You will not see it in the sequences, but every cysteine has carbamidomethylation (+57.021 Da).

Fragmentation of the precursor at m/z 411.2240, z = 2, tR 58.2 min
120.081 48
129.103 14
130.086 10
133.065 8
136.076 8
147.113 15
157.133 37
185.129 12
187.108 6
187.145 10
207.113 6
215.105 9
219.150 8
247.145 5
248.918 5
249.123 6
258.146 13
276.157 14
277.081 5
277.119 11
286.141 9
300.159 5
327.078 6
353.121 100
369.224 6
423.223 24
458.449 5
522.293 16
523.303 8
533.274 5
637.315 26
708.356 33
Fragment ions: imm F = 120.081; y1-H2O = 129.103; y1-NH3 = 130.086; y1 = 147.113; a2 = 157.133; b2 = 185.129; internal DV-CO = 187.108; internal DV = 215.105; internal VF-CO = 219.150; internal VF = 247.145; internal FE-CO = 249.123; y2-H2O = 258.146; y2 = 276.157; internal FE = 277.119; internal ADV = 286.141; b3 = 300.159; y3 = 423.223; y4 = 522.293; y5 = 637.315; y6 = 708.356
Interpretation: LADVFEK
Est. probability: 99%
Molecular formula: C38H60N8O12
Precursor error: +0.5 ppm
Explained intensity: 65%
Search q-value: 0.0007
Protein: Protein S100-A7 (S100A7, P31151)
Taxon: Homo sapiens
Measured neutral mass: 820.433 Da
Cleavage: one end was not made by the enzyme

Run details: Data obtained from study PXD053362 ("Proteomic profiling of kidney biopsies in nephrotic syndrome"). The sample was obtained from Homo sapiens. The sample: material: laser-microdissected kidney biopsy tissue (FFPE); clinical group: idiopathic nephrotic syndrome. Cleaved with trypsin. The instrument was Orbitrap Exploris 480, and the fragmentation method was HCD.